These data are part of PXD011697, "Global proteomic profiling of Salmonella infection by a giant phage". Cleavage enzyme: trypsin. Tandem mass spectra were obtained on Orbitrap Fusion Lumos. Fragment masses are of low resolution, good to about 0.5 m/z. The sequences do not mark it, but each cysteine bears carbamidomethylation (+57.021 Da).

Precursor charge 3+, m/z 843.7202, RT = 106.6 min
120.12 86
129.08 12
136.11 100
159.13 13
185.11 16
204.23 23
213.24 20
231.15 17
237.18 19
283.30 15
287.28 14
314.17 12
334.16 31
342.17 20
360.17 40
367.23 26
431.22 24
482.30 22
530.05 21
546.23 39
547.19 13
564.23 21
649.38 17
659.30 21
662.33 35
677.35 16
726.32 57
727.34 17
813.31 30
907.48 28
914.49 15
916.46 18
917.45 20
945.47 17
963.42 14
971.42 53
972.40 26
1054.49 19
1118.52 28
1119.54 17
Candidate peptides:
  ETFADIGQTLATYFGTSPM[Oxidation]DYGK 99%
Molecular formula: C113H165N25O39S
Calculated monoisotopic mass: 2528.1417 Da
Precursor mass error: -1.2 ppm
Intensity explained: 70%
Backbone bonds with an ion: 12 of 22
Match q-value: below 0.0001
Matched peaks:
204.23 y2
367.23 y3
482.30 y4
726.32 y6
813.31 y7
914.49 y8
971.42 y9
1118.52 y10
231.15 b2
564.23 b5
677.35 b6
963.42 b9
129.08 y1-18
360.17 b3-18
431.22 b4-18
546.23 b5-18
659.30 b6-18
945.47 b9-18
649.38 a6
120.12 imm(F)
136.11 imm(Y)
547.19 b5-18 M+1
972.40 y9 M+1
1119.54 y10 M+1